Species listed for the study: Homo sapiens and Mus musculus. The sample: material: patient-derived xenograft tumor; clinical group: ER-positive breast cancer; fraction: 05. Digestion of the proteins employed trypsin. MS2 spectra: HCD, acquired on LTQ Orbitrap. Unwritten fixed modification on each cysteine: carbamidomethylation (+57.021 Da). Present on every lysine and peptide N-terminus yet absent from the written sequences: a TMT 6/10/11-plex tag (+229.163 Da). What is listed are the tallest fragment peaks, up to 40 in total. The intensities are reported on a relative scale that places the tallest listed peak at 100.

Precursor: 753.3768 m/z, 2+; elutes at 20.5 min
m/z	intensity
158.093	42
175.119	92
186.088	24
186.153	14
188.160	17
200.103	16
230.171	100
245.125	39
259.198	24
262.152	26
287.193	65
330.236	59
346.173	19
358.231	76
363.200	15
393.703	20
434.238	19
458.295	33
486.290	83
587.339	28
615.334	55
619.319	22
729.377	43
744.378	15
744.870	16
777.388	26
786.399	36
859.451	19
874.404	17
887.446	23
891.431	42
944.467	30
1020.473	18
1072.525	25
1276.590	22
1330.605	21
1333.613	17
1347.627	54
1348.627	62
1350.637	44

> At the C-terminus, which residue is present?
Arginine, i.e. R.

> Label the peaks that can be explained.
175.119 y1; 262.152 y2; 363.200 y3; 434.238 y4; 619.319 y6; 777.388 y8; 891.431 y9; 1020.473 y10; 287.193 b1; 358.231 b2; 486.290 b3; 615.334 b4; 729.377 b5; 786.399 b6; 887.446 b7; 944.467 b8; 1072.525 b9; 158.093 y1-NH3; 245.125 y2-NH3; 346.173 y3-NH3; 874.404 y9-NH3; 259.198 a1; 330.236 a2; 458.295 a3; 587.339 a4; 859.451 a7; 744.378 precursor-H2O^2; 744.870 precursor-NH3^2; 186.088 internal GQ; 200.103 internal AQ; 230.171 tag ion

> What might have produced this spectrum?
GAQENGTGQATSR, 99%